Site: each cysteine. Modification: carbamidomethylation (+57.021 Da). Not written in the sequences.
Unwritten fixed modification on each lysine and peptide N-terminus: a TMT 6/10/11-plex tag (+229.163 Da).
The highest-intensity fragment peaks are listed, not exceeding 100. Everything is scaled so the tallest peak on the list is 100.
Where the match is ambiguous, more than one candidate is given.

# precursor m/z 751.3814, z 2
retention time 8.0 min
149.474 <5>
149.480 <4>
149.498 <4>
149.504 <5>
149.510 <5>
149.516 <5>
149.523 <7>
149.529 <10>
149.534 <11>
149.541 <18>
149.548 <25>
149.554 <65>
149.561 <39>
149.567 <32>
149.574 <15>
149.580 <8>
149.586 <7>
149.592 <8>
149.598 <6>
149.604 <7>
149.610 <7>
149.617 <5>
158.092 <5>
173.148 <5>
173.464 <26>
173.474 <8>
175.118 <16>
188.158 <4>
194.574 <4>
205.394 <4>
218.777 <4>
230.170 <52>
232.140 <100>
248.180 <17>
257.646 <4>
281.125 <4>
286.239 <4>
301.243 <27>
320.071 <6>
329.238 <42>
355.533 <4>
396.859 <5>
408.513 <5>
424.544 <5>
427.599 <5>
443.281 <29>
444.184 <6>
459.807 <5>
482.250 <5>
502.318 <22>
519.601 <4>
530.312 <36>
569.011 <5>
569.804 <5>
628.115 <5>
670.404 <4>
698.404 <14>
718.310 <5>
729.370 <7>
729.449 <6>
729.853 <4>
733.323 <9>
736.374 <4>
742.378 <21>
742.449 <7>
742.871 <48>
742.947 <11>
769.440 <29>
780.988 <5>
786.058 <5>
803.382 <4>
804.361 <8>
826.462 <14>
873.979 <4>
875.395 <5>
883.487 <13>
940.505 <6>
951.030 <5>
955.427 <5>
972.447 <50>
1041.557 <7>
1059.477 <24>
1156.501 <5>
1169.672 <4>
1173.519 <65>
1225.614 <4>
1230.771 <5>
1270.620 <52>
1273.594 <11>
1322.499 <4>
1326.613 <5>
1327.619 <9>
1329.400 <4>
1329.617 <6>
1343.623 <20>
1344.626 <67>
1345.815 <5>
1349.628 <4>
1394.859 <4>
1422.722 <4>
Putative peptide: VNSPAAGGGTNDGR, 99%
PTMs: only the fixed ones
Molecular formula: C57[13C]4H101N20[15N]O23
Monoisotopic mass: 1500.7484 Da
Backbone bonds with an ion: 12 of 13
Protein: Conserved oligomeric Golgi complex subunit 4 (CTHT_0056620, G0SCB4)
Location: 349-362
Species: Chaetomium thermophilum
Residues the ladder does not order: N11-D12
Fragment ions:
m/z 175.118: y1+
m/z 232.140: y2+
m/z 733.323: y8+
m/z 804.361: y9+
m/z 875.395: y10+
m/z 972.447: y11+
m/z 1059.477: y12+
m/z 1173.519: y13+
m/z 329.238: b1+
m/z 443.281: b2+
m/z 530.312: b3+
m/z 698.404: b5+
m/z 769.440: b6+
m/z 826.462: b7+
m/z 883.487: b8+
m/z 940.505: b9+
m/z 1041.557: b10+
m/z 1270.620: b12+
m/z 158.092: y1-NH3+
m/z 444.184: y4-NH3+
m/z 955.427: y11-NH3+
m/z 1156.501: y13-NH3+
m/z 301.243: a1+
m/z 502.318: a3+
m/z 670.404: a5+
m/z 742.378: precursor-H2O++
m/z 742.871: precursor-NH3++
m/z 230.170: intact tag

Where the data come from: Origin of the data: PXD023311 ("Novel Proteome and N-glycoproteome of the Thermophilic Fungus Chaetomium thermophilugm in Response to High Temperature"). Sample origin: Thermochaetoides thermophila. Sample conditions: strain: CGMCC 3.17990; material: mycelium; medium: CCM medium; time: 3 days growth; temperature: 30, 50 and 55 °C mixed in one TMT set; fraction: 13. enzyme=trypsin. Peptides were fragmented with HCD and the spectra were recorded on Q Exactive Plus.